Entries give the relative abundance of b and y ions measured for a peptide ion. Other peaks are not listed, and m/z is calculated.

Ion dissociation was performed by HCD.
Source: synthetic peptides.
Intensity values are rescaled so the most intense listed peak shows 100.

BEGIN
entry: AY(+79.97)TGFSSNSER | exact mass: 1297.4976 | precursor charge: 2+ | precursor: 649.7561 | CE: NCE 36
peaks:
pic 175.119 / 26 "y1"
pic 304.162 / 5 "y2"
pic 315.074 / 100 "b2"
pic 391.194 / 10 "y3"
pic 413.688 / 1 "y7++"
pic 416.122 / 20 "b3"
pic 473.143 / 6 "b4"
pic 505.237 / 12 "y4"
pic 592.269 / 29 "y5"
pic 620.212 / 1 "b5"
pic 679.301 / 84 "y6"
pic 826.369 / 35 "y7"
pic 883.390 / 85 "y8"
pic 984.438 / 90 "y9"
pic 1227.468 / 3 "y10"
END

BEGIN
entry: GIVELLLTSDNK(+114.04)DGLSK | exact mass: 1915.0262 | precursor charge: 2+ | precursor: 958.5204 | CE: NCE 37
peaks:
pic 147.113 / 10 "y1"
pic 171.113 / 66 "b2"
pic 234.145 / 35 "y2"
pic 270.181 / 84 "b3"
pic 347.229 / 7 "y3"
pic 399.224 / 100 "b4"
pic 404.250 / 64 "y4"
pic 512.308 / 60 "b5"
pic 519.277 / 53 "y5"
pic 625.392 / 21 "b6"
pic 761.415 / 33 "y6"
pic 875.458 / 53 "y7"
pic 990.485 / 22 "y8"
pic 1077.517 / 56 "y9"
pic 1178.565 / 83 "y10"
pic 1291.649 / 58 "y11"
pic 1404.733 / 29 "y12"
pic 1517.817 / 6 "y13"
pic 1646.859 / 5 "y14"
END

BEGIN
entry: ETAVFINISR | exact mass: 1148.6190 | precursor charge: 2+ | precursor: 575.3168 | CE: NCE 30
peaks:
pic 175.119 / 6 "y1"
pic 231.098 / 6 "b2"
pic 262.151 / 6 "y2"
pic 302.135 / 15 "b3"
pic 375.235 / 5 "y3"
pic 401.203 / 4 "b4"
pic 489.278 / 30 "y4"
pic 602.362 / 40 "y5"
pic 749.430 / 100 "y6"
pic 848.499 / 25 "y7"
pic 919.536 / 25 "y8"
END

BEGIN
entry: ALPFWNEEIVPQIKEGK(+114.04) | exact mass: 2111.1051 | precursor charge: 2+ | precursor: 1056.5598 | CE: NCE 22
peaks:
pic 261.156 / 1 "y1"
pic 282.181 / 1 "b3"
pic 318.177 / 3 "y2"
pic 429.250 / 1 "b4"
pic 447.220 / 2 "y3"
pic 575.315 / 9 "y4"
pic 615.329 / 4 "b5"
pic 688.399 / 2 "y5"
pic 729.372 / 2 "b6"
pic 842.439 / 5 "y13++"
pic 858.414 / 3 "b7"
pic 913.510 / 69 "y7"
pic 964.499 / 100 "y15++"
pic 987.457 / 5 "b8"
pic 1012.579 / 15 "y8"
pic 1100.541 / 11 "b9"
pic 1125.663 / 6 "y9"
pic 1199.609 / 28 "b10"
pic 1254.705 / 4 "y10"
pic 1383.748 / 3 "y11"
pic 1497.791 / 5 "y12"
pic 1537.805 / 3 "b13"
pic 1683.870 / 2 "y13"
pic 1794.943 / 1 "b15"
END

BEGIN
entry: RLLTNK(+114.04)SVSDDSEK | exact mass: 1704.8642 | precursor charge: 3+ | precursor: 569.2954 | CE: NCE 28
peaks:
pic 147.113 / 7 "y1"
pic 270.192 / 5 "b2"
pic 276.155 / 2 "y2"
pic 363.187 / 11 "y3"
pic 383.277 / 21 "b3"
pic 390.175 / 2 "y7++"
pic 420.756 / 45 "b6++"
pic 433.691 / 1 "y8++"
pic 464.272 / 22 "b7++"
pic 478.214 / 10 "y4"
pic 484.324 / 17 "b4"
pic 513.806 / 12 "b8++"
pic 554.759 / 20 "y9++"
pic 593.241 / 15 "y5"
pic 598.367 / 34 "b5"
pic 611.781 / 5 "y10++"
pic 614.836 / 2 "b10++"
pic 662.305 / 4 "y11++"
pic 672.349 / 4 "b11++"
pic 680.273 / 100 "y6"
pic 779.342 / 56 "y7"
pic 840.505 / 5 "b6"
pic 866.374 / 61 "y8"
pic 927.537 / 3 "b7"
pic 1108.512 / 2 "y9"
END

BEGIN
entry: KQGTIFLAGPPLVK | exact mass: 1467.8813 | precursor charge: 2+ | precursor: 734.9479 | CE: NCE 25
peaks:
pic 147.113 / 37 "y1"
pic 246.181 / 21 "y2"
pic 257.161 / 18 "b2"
pic 415.230 / 8 "b4"
pic 456.318 / 8 "y4"
pic 528.314 / 27 "b5"
pic 553.371 / 32 "y5"
pic 610.392 / 67 "y6"
pic 612.361 / 9 "b12++"
pic 661.895 / 34 "b13++"
pic 670.900 / 45 "y13++"
pic 675.382 / 11 "b6"
pic 681.429 / 50 "y7"
pic 788.466 / 31 "b7"
pic 794.513 / 45 "y8"
pic 859.504 / 35 "b8"
pic 916.525 / 25 "b9"
pic 941.582 / 85 "y9"
pic 1054.666 / 30 "y10"
pic 1212.735 / 100 "y12"
pic 1223.715 / 26 "b12"
pic 1322.783 / 31 "b13"
pic 1340.794 / 45 "y13"
END

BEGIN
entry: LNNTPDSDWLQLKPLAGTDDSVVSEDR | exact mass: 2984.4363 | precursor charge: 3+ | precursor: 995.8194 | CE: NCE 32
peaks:
pic 175.119 / 14 "y1"
pic 228.134 / 44 "b2"
pic 290.146 / 7 "y2"
pic 342.177 / 17 "b3"
pic 443.225 / 11 "b4"
pic 506.221 / 9 "y4"
pic 605.289 / 6 "y5"
pic 704.357 / 2 "y6"
pic 730.847 / 13 "y14++"
pic 791.389 / 21 "y7"
pic 794.894 / 12 "y15++"
pic 851.436 / 2 "y16++"
pic 906.416 / 17 "y8"
pic 915.466 / 3 "y17++"
pic 972.008 / 5 "y18++"
pic 1021.443 / 6 "y9"
pic 1065.047 / 9 "y19++"
pic 1122.491 / 7 "y10"
pic 1166.077 / 7 "y21++"
pic 1179.512 / 24 "y11"
pic 1223.590 / 3 "y22++"
pic 1250.550 / 18 "y12"
pic 1272.117 / 41 "y23++"
pic 1322.641 / 3 "y24++"
pic 1363.634 / 7 "y13"
pic 1379.662 / 3 "y25++"
pic 1460.686 / 100 "y14"
pic 1588.781 / 14 "y15"
pic 1701.865 / 8 "y16"
pic 1829.924 / 3 "y17"
END

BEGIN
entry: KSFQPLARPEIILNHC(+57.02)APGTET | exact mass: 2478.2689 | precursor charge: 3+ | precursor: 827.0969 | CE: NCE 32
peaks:
pic 120.066 / 10 "y1"
pic 216.134 / 7 "b2"
pic 249.108 / 3 "y2"
pic 350.156 / 4 "y3"
pic 363.203 / 4 "b3"
pic 464.772 / 3 "b8++"
pic 491.261 / 5 "b4"
pic 504.230 / 100 "y5"
pic 575.267 / 17 "y6"
pic 577.819 / 3 "b10++"
pic 634.362 / 3 "b11++"
pic 690.904 / 6 "b12++"
pic 747.446 / 5 "b13++"
pic 804.467 / 13 "b14++"
pic 872.357 / 3 "y8"
pic 872.996 / 21 "b15++"
pic 889.946 / 3 "y16++"
pic 953.012 / 18 "b16++"
pic 988.530 / 32 "b17++"
pic 995.015 / 12 "y18++"
pic 1059.044 / 2 "y19++"
pic 1099.484 / 2 "y10"
pic 1132.578 / 3 "y20++"
pic 1176.094 / 6 "y21++"
END

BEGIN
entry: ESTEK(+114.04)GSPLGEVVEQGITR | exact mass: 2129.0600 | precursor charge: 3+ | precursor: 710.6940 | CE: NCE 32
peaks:
pic 175.119 / 12 "y1"
pic 217.082 / 4 "b2"
pic 276.167 / 12 "y2"
pic 287.669 / 2 "y5++"
pic 389.251 / 4 "y3"
pic 401.725 / 2 "y7++"
pic 446.272 / 31 "y4"
pic 574.331 / 39 "y5"
pic 615.286 / 3 "b11++"
pic 649.359 / 6 "y12++"
pic 689.310 / 7 "b5"
pic 703.373 / 84 "y6"
pic 802.442 / 100 "y7"
pic 833.364 / 7 "b7"
pic 901.510 / 30 "y8"
pic 1030.553 / 11 "y9"
pic 1043.500 / 5 "b9"
pic 1087.574 / 37 "y10"
pic 1100.522 / 4 "b10"
pic 1200.658 / 6 "y11"
pic 1229.564 / 13 "b11"
pic 1297.711 / 6 "y12"
pic 1328.633 / 4 "b12"
END